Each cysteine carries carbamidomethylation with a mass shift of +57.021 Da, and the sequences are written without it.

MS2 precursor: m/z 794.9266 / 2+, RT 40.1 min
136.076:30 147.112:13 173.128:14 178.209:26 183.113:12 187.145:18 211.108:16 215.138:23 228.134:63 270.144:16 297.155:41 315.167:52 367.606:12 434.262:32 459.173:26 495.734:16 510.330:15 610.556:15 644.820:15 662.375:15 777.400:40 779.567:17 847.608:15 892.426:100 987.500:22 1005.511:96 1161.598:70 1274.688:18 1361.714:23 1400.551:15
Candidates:
  LNSLGVLN[Deamidated]DDISSLK, secure, 99%
Chemical formula: C68H117N17O26 | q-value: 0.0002 | Protein: Beta-1,3-glucanase-like protein Glycoside hydrolase family 64 (Fjoh_4176, A5FC90) | Protein positions: 455-469 | Protein's organism: Flavobacterium johnsoniae | Observed mass: 1587.839 Da
Ions assigned: 147.112 [y1], 211.108 [b2-NH3], 228.134 [b2], 297.155 [b3-H2O], 315.167 [b3], 434.262 [y4], 459.173 [int(LN[Deamidated]DD)], 662.375 [y6], 777.400 [y7], 892.426 [y8], 987.500 [y9-H2O], 1005.511 [y9], 1161.598 [y11], 1274.688 [y12], 1361.714 [y13]

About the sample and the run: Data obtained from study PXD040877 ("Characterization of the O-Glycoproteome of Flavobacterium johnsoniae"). The sample was sourced from Flavobacterium johnsoniae UW101. Recorded for this sample: strain: UW101; extract: SDS-PAGE gel bands, trypsin digest. Digest: trypsin. Mass spectrometer: Orbitrap Fusion Lumos.